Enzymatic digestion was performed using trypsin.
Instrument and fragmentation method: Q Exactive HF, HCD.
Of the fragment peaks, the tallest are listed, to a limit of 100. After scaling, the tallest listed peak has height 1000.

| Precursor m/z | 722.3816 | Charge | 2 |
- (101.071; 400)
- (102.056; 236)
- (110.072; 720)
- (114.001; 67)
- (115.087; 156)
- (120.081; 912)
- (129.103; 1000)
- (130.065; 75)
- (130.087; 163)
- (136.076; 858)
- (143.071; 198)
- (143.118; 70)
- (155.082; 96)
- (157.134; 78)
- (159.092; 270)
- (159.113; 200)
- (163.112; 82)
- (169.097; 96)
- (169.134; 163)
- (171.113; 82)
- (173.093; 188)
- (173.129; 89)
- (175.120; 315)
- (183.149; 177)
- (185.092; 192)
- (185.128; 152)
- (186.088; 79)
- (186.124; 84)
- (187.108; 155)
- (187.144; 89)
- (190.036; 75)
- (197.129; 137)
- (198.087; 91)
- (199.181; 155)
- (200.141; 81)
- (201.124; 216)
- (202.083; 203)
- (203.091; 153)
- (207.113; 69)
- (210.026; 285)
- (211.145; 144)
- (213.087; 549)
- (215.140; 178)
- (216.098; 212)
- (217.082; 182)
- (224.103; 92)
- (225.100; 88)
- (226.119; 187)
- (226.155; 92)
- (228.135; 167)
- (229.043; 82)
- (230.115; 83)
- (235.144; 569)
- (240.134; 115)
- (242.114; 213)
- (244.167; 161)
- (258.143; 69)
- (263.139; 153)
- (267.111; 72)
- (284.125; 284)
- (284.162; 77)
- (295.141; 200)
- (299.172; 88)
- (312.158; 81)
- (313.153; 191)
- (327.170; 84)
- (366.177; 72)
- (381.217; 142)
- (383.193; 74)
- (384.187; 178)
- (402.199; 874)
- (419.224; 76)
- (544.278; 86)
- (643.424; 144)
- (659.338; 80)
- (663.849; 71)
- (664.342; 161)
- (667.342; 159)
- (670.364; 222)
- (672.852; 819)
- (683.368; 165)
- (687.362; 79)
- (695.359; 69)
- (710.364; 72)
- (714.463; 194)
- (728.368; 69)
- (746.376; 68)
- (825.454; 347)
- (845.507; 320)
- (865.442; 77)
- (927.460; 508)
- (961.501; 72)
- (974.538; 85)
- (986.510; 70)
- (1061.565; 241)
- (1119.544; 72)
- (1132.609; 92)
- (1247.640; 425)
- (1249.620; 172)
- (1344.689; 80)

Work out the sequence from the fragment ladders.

The precursor, m/z 722.3816 with charge state 2+, has neutral mass 1442.749 Da.

Here is the y series, read from the C-terminus and starting from water plus a proton (19.018):
y? 643.424: +624.406 = a gap of unknown composition
y? 714.463: +71.039 = A
y? 845.507: +131.044 = M
y? 974.538: +129.031 = E
y? 1061.565: +87.027 = S
y? 1132.609: +71.044 = A
y? 1247.640: +115.031 = D
y? 1344.689: +97.049 = P
MH+ minus the last y ion: 99.07 = V

b series read N-terminus first; origin at a proton (1.007):
b2 197.129: +196.122 = a gap that may be P + V (this step gives no order)
b3 312.158: +115.029 = D
b4 383.193: +71.035 = A

Result: VPDASEMA<624.406>, incomplete where a mass is shown.

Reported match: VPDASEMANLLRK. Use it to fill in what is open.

624.406 Da is NLLRK, whose residues add up to 624.407.
The peptide's calculated mass is 1442.755 Da.

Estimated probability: 99%
Fragment ions: y5 = 643.424; y6 +A = 714.463; y7 +M = 845.507; y8 +E = 974.538; y9 +S = 1061.565; y10 +A = 1132.609; y11 +D = 1247.640; y12 +P = 1344.689; y12 2+ = 672.852; b2 +VP = 197.129; b3 +D = 312.158; b4 +A = 383.193; y1-H2O = 129.103; y1-NH3 = 130.087; y12-H2O 2+ = 663.849; y12-NH3 2+ = 664.342; a2 = 169.134; a3 = 284.162; E immonium = 102.056